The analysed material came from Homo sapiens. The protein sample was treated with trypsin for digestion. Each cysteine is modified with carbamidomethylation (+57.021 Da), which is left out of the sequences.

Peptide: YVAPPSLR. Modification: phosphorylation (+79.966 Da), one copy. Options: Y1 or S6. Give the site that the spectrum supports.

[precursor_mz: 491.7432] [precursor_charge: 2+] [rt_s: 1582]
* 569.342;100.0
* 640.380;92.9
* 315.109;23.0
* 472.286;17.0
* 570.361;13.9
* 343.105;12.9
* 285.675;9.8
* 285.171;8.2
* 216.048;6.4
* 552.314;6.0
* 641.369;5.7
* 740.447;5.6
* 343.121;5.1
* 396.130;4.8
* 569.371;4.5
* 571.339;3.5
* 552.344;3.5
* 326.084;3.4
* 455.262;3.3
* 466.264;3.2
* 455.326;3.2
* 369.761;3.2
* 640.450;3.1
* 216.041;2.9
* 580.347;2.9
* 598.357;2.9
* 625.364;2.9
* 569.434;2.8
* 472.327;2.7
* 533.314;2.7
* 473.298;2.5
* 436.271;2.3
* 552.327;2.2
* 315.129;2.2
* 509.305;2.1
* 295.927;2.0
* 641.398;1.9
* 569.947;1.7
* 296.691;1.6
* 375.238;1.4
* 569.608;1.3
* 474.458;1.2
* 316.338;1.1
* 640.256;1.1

Placement on Y1 fits y4 at 472.286, y5 at 569.342 and y6 at 640.380; placement on S6 does not. Answer: Y1 (Y[Phospho]VAPPSLR).

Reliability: 99%
Ions assigned: 216.04 = a1, 285.17 = y5²⁺, 315.11 = a2, 343.11 = b2, 375.24 = y3, 396.13 = b3-H2O, 455.26 = y4-NH3, 472.29 = y4, 552.31 = y5-NH3, 569.34 = y5, 640.38 = y6